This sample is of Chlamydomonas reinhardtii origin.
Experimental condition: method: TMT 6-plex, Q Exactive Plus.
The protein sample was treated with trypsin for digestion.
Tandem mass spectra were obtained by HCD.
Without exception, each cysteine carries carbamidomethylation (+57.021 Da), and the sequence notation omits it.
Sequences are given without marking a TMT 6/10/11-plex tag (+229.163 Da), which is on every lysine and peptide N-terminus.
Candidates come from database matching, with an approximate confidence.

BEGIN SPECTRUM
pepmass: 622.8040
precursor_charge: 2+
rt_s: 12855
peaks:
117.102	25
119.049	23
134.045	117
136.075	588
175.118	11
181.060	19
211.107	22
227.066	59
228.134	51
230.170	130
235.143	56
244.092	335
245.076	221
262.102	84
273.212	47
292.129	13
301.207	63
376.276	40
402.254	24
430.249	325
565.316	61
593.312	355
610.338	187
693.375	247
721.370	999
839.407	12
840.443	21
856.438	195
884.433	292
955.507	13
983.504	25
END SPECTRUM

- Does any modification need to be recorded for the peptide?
  The answer is no.

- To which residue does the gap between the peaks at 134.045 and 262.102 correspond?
  That is a gap of 128.057, so it matches glutamine (Q) (residue mass 128.059).

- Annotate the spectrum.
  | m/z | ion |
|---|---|
| 134.045 | y1 |
| 136.075 | immonium Y |
| 228.134 | internal VQ |
| 230.170 | tag ion |
| 244.092 | y2-H2O |
| 245.076 | y2-NH3 |
| 262.102 | y2 |
| 273.212 | a1 |
| 292.129 | internal YQ |
| 301.207 | b1 |
| 402.254 | a2 |
| 430.249 | b2 |
| 565.316 | a3 |
| 593.312 | b3 |
| 693.375 | a4 |
| 721.370 | b4 |
| 856.438 | a5 |
| 884.433 | b5 |
| 955.507 | a6 |
| 983.504 | b6 |

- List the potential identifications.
  AEYQYVQD (near certain, 99%)

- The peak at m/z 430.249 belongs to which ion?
  That peak, m/z 430.249, is b2: the first 2 residues (AE), charge 1+.

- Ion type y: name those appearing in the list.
  y1 and y2.

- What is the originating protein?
  GMP phosphodiesterase delta subunit domain-containing protein (CHLRE_07g356400v5, A8JFW5), residues 176 to 183.

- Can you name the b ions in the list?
  b1, b2, b3, b4, b5 and b6.